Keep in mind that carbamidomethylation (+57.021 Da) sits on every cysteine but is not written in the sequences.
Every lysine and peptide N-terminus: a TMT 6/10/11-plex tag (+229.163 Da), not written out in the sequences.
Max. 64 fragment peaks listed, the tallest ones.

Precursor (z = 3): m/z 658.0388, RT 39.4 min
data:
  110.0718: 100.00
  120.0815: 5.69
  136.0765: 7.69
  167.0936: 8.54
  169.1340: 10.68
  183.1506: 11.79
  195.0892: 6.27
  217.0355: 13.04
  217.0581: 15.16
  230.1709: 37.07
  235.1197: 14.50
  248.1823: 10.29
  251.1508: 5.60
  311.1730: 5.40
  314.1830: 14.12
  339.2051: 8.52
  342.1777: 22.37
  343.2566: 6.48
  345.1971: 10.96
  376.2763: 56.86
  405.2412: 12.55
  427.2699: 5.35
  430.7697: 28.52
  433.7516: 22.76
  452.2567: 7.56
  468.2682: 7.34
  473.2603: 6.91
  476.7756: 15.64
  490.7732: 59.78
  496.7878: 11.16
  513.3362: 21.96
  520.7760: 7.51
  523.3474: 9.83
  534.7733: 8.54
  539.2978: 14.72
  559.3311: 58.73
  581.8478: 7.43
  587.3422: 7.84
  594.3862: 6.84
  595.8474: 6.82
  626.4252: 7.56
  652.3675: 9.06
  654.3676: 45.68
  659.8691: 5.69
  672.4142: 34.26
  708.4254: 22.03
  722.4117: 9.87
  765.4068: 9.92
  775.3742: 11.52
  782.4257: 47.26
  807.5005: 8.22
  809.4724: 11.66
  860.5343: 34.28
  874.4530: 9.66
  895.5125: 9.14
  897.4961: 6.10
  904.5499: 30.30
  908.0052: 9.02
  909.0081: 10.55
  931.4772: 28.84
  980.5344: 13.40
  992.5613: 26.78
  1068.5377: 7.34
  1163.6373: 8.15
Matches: {"LTDIHGNPLQYDK": "very strong, 99%"}
Error: +5.8 ppm
Matched intensity: 58%
Cleavages seen: 10 of 12
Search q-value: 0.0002
From protein: 3'(2'),5'-bisphosphate nucleotidase 1 (Bpnt1, Q9Z1N4)
Protein positions: 262-274
Interpreted peaks:
- immonium H, 110.0718
- immonium Y, 136.0765
- int. HG-CO, 167.0936
- int. HG, 195.0892
- intact tag, 230.1709
- int. IH, 251.1508
- int. PLQ, 339.2051
- b1, 343.2566
- y1, 376.2763
- b5^2+, 405.2412
- b6^2+, 433.7516
- b7^2+, 490.7732
- y6^2+, 496.7878
- b8^2+, 539.2978
- b3, 559.3311
- b9^2+, 595.8474
- prec-NH3^3+, 652.3675
- y3, 654.3676
- b10^2+, 659.8691
- b4, 672.4142
- y4-NH3, 765.4068
- y4, 782.4257
- b5, 809.4724
- y5, 895.5125
- b7, 980.5344
- y6, 992.5613
- y8, 1163.6373

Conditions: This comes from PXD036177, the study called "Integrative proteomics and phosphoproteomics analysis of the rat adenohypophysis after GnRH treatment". Taxonomy: Rattus norvegicus. The sample: material: adenohypophysis; multiplexed conditions: negative control and GnRH (gonadorelin) treated. Digested with trypsin. Acquisition details: instrument Q Exactive HF, fragmentation HCD.